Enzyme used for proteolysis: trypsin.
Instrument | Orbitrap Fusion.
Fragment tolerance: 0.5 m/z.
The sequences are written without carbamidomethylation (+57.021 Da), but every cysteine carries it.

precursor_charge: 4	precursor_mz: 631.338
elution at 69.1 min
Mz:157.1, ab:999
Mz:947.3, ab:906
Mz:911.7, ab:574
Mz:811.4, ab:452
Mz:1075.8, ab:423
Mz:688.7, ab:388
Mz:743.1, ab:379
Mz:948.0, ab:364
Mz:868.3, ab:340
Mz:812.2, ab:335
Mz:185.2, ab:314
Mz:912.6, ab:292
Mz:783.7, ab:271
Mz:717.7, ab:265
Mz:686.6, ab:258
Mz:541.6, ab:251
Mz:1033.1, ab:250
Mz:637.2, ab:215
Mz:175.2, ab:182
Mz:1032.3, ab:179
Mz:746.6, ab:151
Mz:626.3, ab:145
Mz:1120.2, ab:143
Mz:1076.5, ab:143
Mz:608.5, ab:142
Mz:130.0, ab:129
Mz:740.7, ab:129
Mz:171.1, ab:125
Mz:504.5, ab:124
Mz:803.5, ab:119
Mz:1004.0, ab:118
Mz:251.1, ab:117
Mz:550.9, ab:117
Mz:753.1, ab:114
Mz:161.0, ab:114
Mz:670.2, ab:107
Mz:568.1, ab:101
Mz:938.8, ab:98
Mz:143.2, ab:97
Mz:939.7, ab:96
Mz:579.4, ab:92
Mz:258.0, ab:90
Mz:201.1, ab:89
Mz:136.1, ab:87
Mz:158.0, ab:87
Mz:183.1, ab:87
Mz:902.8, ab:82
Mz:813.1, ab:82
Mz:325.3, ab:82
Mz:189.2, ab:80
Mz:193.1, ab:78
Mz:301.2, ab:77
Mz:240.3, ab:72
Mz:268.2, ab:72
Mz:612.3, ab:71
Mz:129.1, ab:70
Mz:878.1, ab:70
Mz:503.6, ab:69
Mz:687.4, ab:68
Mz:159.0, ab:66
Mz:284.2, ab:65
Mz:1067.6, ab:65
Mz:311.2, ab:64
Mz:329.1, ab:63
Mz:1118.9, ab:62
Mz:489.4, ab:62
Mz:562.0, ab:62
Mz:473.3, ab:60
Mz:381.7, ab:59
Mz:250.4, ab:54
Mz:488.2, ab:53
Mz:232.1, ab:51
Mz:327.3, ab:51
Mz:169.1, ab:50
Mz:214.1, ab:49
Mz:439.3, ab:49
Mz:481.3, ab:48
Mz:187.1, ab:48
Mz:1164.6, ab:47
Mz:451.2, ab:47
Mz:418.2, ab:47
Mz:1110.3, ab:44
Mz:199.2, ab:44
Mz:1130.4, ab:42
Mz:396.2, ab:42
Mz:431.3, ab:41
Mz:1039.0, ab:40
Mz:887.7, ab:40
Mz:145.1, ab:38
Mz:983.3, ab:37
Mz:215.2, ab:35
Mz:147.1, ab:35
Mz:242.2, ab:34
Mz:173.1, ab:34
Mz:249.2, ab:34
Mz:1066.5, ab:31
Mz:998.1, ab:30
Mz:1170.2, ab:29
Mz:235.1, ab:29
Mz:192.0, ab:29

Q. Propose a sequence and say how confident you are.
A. ALTSSGLASLHLVHEWNREFVR
Match confidence: 0.99

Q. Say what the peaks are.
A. [(175.2, "y1+"), (637.2, "y9++"), (686.6, "y10++"), (743.1, "y11++"), (811.4, "y12++"), (541.6, "y12+++"), (868.3, "y13++"), (911.7, "y14++"), (947.3, "y15++"), (1004.0, "y16++"), (1032.3, "y17++"), (688.7, "y17+++"), (1075.8, "y18++"), (717.7, "y18+++"), (746.6, "y19+++"), (185.2, "b2+"), (783.7, "b21+++"), (268.2, "b3-H2O+"), (157.1, "a2+ or y1-H2O+")]

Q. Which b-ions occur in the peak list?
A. b2 and b21.